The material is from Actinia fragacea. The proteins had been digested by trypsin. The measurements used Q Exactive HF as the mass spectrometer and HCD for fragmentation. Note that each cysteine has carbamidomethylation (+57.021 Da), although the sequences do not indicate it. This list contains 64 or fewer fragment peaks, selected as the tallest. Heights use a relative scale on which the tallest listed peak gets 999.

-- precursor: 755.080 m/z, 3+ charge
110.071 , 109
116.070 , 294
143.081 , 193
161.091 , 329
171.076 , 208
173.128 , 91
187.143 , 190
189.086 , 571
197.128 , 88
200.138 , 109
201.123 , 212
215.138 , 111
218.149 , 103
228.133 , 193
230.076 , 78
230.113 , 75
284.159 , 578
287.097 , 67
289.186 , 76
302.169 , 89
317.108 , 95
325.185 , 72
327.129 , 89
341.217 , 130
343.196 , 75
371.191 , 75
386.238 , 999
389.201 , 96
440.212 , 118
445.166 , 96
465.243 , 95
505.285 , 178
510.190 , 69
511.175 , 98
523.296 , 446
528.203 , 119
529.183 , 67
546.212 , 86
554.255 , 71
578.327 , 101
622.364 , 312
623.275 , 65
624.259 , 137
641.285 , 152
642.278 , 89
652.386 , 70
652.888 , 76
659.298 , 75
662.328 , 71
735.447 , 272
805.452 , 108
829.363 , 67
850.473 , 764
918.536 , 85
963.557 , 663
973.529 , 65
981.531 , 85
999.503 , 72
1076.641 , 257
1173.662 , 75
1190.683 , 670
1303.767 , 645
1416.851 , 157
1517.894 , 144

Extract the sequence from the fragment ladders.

Precursor m/z 755.080, charge 3+, neutral mass 2262.218 Da.

y series, read from the C-terminus, beginning at water plus a proton (19.018):
y2 218.149: +199.131 = a gap (could be A + K, in either order)
y3 289.186: +71.037 = A
y4 386.238: +97.052 = P
y5 523.296: +137.058 = H
y6 622.364: +99.068 = V
y7 735.447: +113.083 = L/I
y8 850.473: +115.026 = D
y9 963.557: +113.084 = L/I
y10 1076.641: +113.084 = L/I
y11 1190.683: +114.042 = N
y12 1303.767: +113.084 = L/I
y13 1416.851: +113.084 = L/I
y14 1517.894: +101.043 = T
Intact peptide (MH+) less the final y ion: 745.33 = a gap, left open

Reading from the N-terminal end, the b series starts at a proton (1.007):
b2 189.086: +188.079 = a gap (could be G + M, or S + T, in either order)
b3 302.169: +113.083 = L/I
b4 389.201: +87.032 = S

Across the two ladders, b 389.201 to the complement of y 1517.894: 357.14 = a gap, left open

That gives <188.079>LS<357.14>TLLNLLDLVHPA<199.131>; these steps do not settle the rest. I and L are not distinguished.

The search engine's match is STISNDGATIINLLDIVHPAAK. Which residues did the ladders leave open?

The gap of 188.079 is ST, calculated 188.080.
The gap of 357.14 is NDGA, calculated 357.128.
The gap of 199.131 is AK, calculated 199.132.
Peptide mass: 2262.222 Da (calculated).

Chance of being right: 0.99
Fragment matches: 110.071 is imm(H), 143.081 is internal AA, 161.091 is a2, 171.076 is b2-H2O, 187.143 is internal TI-CO, 189.086 is b2, 197.128 is internal TI-H2O, 200.138 is y2-H2O, 201.123 is y2-NH3, 215.138 is internal TI, 218.149 is y2, 228.133 is internal IN, 230.076 is internal ND, 230.113 is internal GAT, 284.159 is b3-H2O, 287.097 is internal NDG, 289.186 is y3, 302.169 is b3, 317.108 is internal SND, 341.217 is internal IIN, 343.196 is internal GATI, 371.191 is b4-H2O, 386.238 is y4, 389.201 is b4, 465.243 is internal DIVH, 523.296 is y5, 622.364 is y6, 652.386 is y12^2, 652.888 is y12^2 M+1, 735.447 is y7, 829.363 is b9-H2O, 850.473 is y8, 963.557 is y9, 981.531 is y19^2, 1076.641 is y10, 1173.662 is y11-NH3, 1190.683 is y11, 1303.767 is y12, 1416.851 is y13, 1517.894 is y14